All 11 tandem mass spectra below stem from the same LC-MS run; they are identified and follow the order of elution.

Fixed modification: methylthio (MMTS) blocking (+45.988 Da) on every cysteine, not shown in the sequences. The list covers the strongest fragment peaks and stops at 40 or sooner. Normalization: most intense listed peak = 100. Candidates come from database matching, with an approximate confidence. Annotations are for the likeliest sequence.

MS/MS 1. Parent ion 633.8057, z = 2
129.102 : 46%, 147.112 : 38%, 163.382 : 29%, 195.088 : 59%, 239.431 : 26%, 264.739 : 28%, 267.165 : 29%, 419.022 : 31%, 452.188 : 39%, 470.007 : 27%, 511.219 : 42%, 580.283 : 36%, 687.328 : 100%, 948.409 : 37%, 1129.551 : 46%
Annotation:
ion	m/z
y1	147.112
y6	687.328
y10	1129.551
b2	195.088
b4	452.188
b5	580.283
b9++	511.219
y1-H2O	129.102
Assignment: HGEQKPDDNVK
Est. probability: 0.99
Lower-ranked matches: nothing close
Elemental formula: C52H83N17O20 | Monoisotopic mass: 1265.6000 Da | Protein: Uncharacterized protein (AXG93_163s1270, A0A176VCA7)

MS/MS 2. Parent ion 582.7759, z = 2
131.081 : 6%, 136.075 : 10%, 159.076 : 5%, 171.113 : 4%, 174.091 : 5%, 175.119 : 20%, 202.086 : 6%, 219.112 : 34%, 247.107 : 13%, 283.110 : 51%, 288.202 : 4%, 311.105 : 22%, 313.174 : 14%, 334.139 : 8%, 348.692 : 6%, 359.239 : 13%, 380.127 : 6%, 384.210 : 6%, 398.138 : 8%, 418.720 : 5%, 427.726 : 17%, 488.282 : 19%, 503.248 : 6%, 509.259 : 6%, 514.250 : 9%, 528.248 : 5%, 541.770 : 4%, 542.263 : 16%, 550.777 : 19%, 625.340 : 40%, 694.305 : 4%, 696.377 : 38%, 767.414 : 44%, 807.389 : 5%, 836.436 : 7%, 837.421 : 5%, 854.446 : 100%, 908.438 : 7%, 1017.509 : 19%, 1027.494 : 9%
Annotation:
ion	m/z
y1	175.119
y2	288.202
y3	359.239
y4	488.282
y5	625.340
y5++	313.174
y6	696.377
y6++	348.692
y7	767.414
y7++	384.210
y8	854.446
y8++	427.726
y9	1017.509
y9++	509.259
b2	311.105
b3	398.138
y8-H2O	836.436
y8-NH3	837.421
y8-H2O++	418.720
b2-CH4SO	247.107
b3-CH4SO	334.139
b3-H2O	380.127
a2	283.110
precursor-CH4SO++	550.777
SA-CO internal	131.081
SA internal	159.076
immonium Y	136.075
Assignment: M(+15.99)YSAAHEAIR
Est. probability: 0.99
Lower-ranked matches: nothing close
Elemental formula: C49H77N15O16S | Monoisotopic mass: 1163.5393 Da

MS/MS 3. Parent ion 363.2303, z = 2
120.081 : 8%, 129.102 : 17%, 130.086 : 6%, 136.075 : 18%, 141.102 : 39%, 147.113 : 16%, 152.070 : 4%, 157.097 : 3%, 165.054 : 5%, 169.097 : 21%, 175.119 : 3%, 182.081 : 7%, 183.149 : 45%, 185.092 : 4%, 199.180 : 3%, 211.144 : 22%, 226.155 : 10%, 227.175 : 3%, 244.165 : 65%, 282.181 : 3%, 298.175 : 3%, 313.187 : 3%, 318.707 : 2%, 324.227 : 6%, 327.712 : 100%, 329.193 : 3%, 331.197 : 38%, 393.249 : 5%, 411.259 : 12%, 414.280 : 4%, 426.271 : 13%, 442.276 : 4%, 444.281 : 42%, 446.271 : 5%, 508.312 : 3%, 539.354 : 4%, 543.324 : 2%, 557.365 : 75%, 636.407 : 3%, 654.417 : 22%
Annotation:
ion	m/z
y1	147.113
y2	244.165
y3	331.197
y4	444.281
y5	557.365
y6	654.417
y6++	327.712
b2	169.097
b3	282.181
y1-H2O	129.102
y1-NH3	130.086
y2-H2O	226.155
y3-H2O	313.187
y4-H2O	426.271
y5-H2O	539.354
y6-H2O	636.407
y6-H2O++	318.707
a2	141.102
SP-CO internal	157.097
PL-CO internal	183.149
SP internal	185.092
LL-CO internal	199.180
PL internal	211.144
LL internal	227.175
LSP internal	298.175
PLL internal	324.227
PLLS internal	411.259
PLLSP internal	508.312
Assignment: APLLSPK
Est. probability: 0.99
Lower-ranked matches: nothing close
Elemental formula: C34H60N8O9 | Monoisotopic mass: 724.4483 Da

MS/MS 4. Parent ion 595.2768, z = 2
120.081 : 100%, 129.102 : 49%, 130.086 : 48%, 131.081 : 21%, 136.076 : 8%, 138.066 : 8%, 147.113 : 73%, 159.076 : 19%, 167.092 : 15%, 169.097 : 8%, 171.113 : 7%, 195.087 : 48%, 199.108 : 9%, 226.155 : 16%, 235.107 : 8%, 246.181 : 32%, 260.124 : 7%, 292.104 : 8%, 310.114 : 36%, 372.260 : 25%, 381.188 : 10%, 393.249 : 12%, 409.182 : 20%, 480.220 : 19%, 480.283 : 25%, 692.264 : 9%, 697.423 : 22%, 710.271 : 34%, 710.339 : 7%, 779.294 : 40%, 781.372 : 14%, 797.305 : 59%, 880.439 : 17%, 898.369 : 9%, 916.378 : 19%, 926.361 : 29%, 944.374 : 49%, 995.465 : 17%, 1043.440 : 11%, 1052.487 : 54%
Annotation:
ion	m/z
y1	147.113
y2	246.181
y3	393.249
y4	480.283
y6	710.339
y7	781.372
y8	880.439
y9	995.465
y10	1052.487
b2	195.087
b3	310.114
b4	409.182
b5	480.220
b7	710.271
b8	797.305
b9	944.374
b10	1043.440
y1-H2O	129.102
y1-NH3	130.086
b3-H2O	292.104
b7-H2O	692.264
b8-H2O	779.294
b9-H2O	926.361
a2	167.092
a4	381.188
a9	916.378
VA internal	171.113
SF internal	235.107
immonium F	120.081
Assignment: HGDVADDSFVK
Est. probability: 0.99
Lower-ranked matches: nothing close
Elemental formula: C51H76N14O19 | Monoisotopic mass: 1188.5411 Da

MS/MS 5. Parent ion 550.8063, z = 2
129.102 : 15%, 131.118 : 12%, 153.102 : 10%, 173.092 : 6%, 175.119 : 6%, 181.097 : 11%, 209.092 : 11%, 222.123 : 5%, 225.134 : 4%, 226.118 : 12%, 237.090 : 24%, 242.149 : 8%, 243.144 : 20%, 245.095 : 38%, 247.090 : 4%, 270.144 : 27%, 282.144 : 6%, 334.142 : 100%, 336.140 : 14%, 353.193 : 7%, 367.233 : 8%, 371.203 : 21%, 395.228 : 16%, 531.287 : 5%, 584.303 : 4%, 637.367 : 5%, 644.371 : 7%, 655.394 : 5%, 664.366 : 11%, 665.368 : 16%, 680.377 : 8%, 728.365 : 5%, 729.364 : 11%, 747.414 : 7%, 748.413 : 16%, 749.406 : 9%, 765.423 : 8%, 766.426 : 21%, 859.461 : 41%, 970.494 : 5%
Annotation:
ion	m/z
y1	175.119
y4	531.287
y5	644.371
y7	859.461
b2	242.149
y8-NH3	970.494
b6-H2O	680.377
Assignment: LQSQLQVER
Est. probability: 0.90
Lower-ranked matches: nothing close
Elemental formula: C46H81N15O16 | Monoisotopic mass: 1099.5986 Da | Protein: Rho-GAP domain-containing protein (AXG93_4510s1030, A0A176WE20)
Another precursor seems to contribute: NKQPPSIPM(+15.99)A [z=2] - y2 237.090, b2 243.144, y3 334.142, b3 371.203, y7 728.365, b7 765.423

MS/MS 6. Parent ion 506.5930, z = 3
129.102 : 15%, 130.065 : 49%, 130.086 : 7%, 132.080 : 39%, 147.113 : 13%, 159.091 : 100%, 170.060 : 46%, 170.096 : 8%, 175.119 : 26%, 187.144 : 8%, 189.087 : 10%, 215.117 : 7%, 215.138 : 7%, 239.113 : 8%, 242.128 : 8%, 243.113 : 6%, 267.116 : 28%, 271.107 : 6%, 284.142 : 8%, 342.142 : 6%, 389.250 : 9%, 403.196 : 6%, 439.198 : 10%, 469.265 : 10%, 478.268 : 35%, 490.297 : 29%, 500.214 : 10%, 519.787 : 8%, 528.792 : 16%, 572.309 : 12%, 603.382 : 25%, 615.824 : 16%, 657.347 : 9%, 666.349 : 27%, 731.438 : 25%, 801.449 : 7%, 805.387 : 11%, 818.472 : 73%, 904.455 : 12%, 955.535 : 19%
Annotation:
ion	m/z
y1	175.119
y3	389.250
y4	490.297
y5	603.382
y6	731.438
y7	818.472
y8	955.535
y8++	478.268
y9++	528.792
y10++	572.309
y11++	615.824
y12++	666.349
y7-NH3	801.449
y8-H2O++	469.265
y9-H2O++	519.787
y12-H2O++	657.347
IT-CO internal	187.144
TS internal	189.087
IT internal	215.138
TH internal	239.113
immonium W	159.091
Assignment: WTSSTHSQITTIR
Est. probability: 0.99
Lower-ranked matches: nothing close
Elemental formula: C65H104N20O22 | Monoisotopic mass: 1516.7634 Da

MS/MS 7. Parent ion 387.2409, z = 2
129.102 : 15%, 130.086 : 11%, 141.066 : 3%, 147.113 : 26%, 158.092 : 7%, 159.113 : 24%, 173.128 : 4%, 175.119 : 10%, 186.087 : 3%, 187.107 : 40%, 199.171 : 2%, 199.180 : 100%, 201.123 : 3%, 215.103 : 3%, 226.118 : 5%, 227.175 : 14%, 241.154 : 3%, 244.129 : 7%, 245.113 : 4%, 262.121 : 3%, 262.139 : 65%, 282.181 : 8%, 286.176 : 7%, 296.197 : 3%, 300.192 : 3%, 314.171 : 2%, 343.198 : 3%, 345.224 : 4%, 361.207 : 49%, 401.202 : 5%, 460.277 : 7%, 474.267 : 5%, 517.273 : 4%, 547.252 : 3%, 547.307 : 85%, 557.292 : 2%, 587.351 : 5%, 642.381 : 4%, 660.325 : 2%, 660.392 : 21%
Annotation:
ion	m/z
y1	147.113
y2	262.139
y3	361.207
y4	460.277
y5	547.307
y6	660.392
b2	227.175
y1-H2O	129.102
y1-NH3	130.086
y2-H2O	244.129
y2-NH3	245.113
y3-H2O	343.198
y6-H2O	642.381
b3-H2O	296.197
a2	199.180
SV-CO internal	159.113
IS-CO internal	173.128
SV internal	187.107
IS internal	201.123
VD internal	215.103
ISV-H2O internal	282.181
SVV internal	286.176
ISV internal	300.192
VVD internal	314.171
SVVD internal	401.202
Assignment: LISVVDK
Est. probability: 0.99
Lower-ranked matches: nothing close
Elemental formula: C35H64N8O11 | Monoisotopic mass: 772.4695 Da

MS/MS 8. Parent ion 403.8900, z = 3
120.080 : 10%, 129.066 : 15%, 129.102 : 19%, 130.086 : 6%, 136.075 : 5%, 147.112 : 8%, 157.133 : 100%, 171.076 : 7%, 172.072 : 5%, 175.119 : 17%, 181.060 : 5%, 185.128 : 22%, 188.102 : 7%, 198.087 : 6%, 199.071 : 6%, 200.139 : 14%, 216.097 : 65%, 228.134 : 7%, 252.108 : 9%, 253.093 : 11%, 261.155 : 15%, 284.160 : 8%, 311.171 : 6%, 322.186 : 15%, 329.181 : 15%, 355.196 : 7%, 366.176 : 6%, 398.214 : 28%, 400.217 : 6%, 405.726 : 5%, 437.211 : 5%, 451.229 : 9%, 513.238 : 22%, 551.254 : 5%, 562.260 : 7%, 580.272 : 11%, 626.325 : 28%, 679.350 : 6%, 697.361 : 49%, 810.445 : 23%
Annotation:
ion	m/z
y1	147.112
y2	261.155
y3	398.214
y4	513.238
y5	626.325
y6	697.361
y7	810.445
y7++	405.726
b2	185.128
b4	400.217
y1-H2O	129.102
y1-NH3	130.086
y6-H2O	679.350
a2	157.133
TN-CO internal	188.102
TN-H2O internal	198.087
NL-CO internal	200.139
TN internal	216.097
NL internal	228.134
HN internal	252.108
DH internal	253.093
LTN-H2O internal	311.171
LTN internal	329.181
LDH internal	366.176
ALDH internal	437.211
Assignment: ALTNLALDHNK
Est. probability: 0.99
Lower-ranked matches: nothing close
Elemental formula: C52H88N16O17 | Monoisotopic mass: 1208.6513 Da | Protein: Ubiquitin-like domain-containing protein (AXG93_285s1340, A0A176VS16)

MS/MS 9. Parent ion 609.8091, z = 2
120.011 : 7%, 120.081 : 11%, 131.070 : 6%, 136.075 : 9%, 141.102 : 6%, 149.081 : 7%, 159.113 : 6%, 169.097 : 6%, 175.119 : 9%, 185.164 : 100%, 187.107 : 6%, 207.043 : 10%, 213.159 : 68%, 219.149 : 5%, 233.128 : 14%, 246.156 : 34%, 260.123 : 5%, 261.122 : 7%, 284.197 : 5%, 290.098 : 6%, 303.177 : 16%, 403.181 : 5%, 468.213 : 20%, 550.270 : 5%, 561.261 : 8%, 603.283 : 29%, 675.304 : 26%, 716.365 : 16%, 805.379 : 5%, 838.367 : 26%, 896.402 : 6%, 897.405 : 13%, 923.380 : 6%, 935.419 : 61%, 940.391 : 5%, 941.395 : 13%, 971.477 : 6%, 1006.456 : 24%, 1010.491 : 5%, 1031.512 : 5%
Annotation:
ion	m/z
y1	175.119
y2	246.156
y5	561.261
y6	675.304
y7	838.367
y8	935.419
y8++	468.213
y9	1006.456
b2	213.159
b3	284.197
a2	185.164
AP-CO internal	141.102
AP internal	169.097
PY-CO internal	233.128
PY internal	261.122
immonium Y	136.075
Assignment: VLAPYNAEDAR
Est. probability: 0.99
Lower-ranked matches: nothing close
Elemental formula: C53H83N15O18 | Monoisotopic mass: 1217.6041 Da

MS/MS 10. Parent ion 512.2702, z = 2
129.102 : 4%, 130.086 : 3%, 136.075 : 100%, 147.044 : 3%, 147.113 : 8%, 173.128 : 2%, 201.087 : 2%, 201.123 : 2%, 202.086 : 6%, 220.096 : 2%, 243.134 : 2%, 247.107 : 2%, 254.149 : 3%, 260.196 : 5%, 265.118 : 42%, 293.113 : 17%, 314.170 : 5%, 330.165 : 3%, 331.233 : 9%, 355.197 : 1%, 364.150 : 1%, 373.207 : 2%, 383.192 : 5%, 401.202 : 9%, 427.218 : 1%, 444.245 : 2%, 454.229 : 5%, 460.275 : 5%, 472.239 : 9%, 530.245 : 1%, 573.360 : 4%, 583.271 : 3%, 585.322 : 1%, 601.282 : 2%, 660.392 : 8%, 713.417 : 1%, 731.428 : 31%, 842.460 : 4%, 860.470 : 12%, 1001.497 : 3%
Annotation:
ion	m/z
y1	147.113
y2	260.196
y3	331.233
y4	460.275
y5	573.360
y6	660.392
y7	731.428
y8	860.470
b2	293.113
b3	364.150
y1-H2O	129.102
y1-NH3	130.086
y7-H2O	713.417
y8-H2O	842.460
a2	265.118
SL-CO internal	173.128
EA internal	201.087
SL internal	201.123
LE internal	243.134
LEA internal	314.170
SLE internal	330.165
EASL internal	401.202
immonium Y	136.075
Assignment: YEASLEAIK
Est. probability: 0.99
Lower-ranked matches: nothing close
Elemental formula: C46H74N10O16 | Monoisotopic mass: 1022.5284 Da

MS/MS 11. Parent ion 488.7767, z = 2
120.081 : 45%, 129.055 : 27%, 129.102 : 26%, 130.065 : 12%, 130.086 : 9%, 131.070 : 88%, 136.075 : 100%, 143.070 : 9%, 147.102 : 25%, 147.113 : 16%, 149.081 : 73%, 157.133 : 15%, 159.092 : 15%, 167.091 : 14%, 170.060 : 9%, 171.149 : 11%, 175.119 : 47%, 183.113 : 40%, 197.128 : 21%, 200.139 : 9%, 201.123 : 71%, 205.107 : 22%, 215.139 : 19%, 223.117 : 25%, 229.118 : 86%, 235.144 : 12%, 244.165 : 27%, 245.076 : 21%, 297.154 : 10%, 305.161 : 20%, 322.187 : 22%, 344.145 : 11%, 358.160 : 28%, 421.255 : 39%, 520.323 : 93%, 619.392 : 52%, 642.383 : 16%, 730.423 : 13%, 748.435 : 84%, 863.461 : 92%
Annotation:
ion	m/z
y1	175.119
y2	322.187
y3	421.255
y4	520.323
y5	619.392
y6	748.435
y7	863.461
b2	229.118
b3	358.160
y2-NH3	305.161
y6-H2O	730.423
a2	201.123
DE internal	245.076
DEV internal	344.145
immonium F	120.081
Assignment: LDEVVVFR
Est. probability: 0.99
Lower-ranked matches: nothing close
Elemental formula: C45H73N11O13 | Monoisotopic mass: 975.5389 Da | Protein: Clp R domain-containing protein (AXG93_3988s1100, A0A176VLV1)

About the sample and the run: Species sampled: Marchantia polymorpha. The enzyme used for digestion was trypsin. Spectra were recorded on Orbitrap Exploris 480 using HCD fragmentation.